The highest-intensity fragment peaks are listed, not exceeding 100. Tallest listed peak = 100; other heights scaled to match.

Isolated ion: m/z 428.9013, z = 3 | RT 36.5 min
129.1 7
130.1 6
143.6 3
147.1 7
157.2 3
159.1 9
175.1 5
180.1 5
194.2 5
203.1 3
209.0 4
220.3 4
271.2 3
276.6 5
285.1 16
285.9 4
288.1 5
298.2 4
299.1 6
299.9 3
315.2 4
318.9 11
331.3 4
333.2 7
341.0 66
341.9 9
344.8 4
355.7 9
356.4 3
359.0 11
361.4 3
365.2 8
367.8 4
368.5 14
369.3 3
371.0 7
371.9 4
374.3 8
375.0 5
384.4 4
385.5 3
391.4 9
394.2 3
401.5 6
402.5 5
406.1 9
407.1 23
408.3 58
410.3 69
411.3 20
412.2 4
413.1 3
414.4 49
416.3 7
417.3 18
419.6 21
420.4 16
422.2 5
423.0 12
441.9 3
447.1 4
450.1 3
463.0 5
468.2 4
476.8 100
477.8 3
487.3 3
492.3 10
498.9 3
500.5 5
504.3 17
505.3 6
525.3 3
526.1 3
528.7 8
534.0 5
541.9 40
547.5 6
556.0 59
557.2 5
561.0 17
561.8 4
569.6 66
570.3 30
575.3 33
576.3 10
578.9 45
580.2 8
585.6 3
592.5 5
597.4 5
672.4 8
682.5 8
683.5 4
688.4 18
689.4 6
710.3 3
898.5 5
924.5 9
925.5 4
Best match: M(ox)RT(-h2o)PIIAGNWK
Match confidence: uncertain
Not ruled out: MRT(-h2o)P(ox)IIAGNWK [outside chance]
Protein's organism: Staphylococcus aureus; Observed mass: 1283.682 Da
Annotation for the leading candidate: 147.1 = y1 | 159.1 = imm. W | 333.2 = y2 | 355.7 = b6++ | 391.4 = b7++ | 419.6 = b8++ | 423.0 = p-H2O+++ | 476.8 = b9++ | 504.3 = y4 | 505.3 = y4 M+1 | 569.6 = y10++ | 570.3 = b10++ | 575.3 = y5 | 576.3 = y5 M+1 | 597.4 = b5 | 688.4 = y6 | 689.4 = y6 M+1 | 710.3 = b6 | 898.5 = y8

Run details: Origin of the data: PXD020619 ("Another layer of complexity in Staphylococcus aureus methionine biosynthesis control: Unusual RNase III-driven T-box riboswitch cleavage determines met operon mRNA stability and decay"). Taxonomy: Staphylococcus aureus subsp. aureus str. Newman. The sample: strain: Newman; material: cells; medium: chemically defined medium without methionine; treatment: methionine addition after methionine deprivation; dose: 10 mM methionine; time: 60 min after methionine addition; method: Orbitrap Elite, label-free. enzyme=trypsin. The method of fragmentation was CID. Expect fragment mass errors of up to 0.5 m/z.